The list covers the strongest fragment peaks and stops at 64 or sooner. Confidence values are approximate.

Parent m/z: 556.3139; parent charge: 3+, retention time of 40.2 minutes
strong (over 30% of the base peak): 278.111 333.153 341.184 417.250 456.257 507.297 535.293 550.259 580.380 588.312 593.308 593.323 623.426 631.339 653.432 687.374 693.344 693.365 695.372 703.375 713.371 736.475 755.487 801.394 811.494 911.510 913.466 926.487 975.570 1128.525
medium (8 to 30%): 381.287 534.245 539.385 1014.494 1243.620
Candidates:
  KIALIGGTGYTGEMKK 90%
Precursor error: +4.5 ppm | Bonds covered: 7 of 15 | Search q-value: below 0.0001 | From protein: Phosphoenolpyruvate carboxykinase (ATP) (pckA, A5FK68) | Taxon: Flavobacterium johnsoniae | Neutral mass: 1665.920 Da
Fragment assignments: 693.365 is y_6; 631.339 is b_13(2+); 713.371 is y_14(2+); 653.432 is b_7; 811.494 is b_9; 1128.525 is y_11; 736.475 is b_8-H2O; 535.293 is y_4; 1014.494 is y_9; 539.385 is b_5

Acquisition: The sample derives from Flavobacterium johnsoniae. The sample: medium: CYE medium. The enzyme used for digestion was trypsin. Analysis was carried out on timsTOF Pro.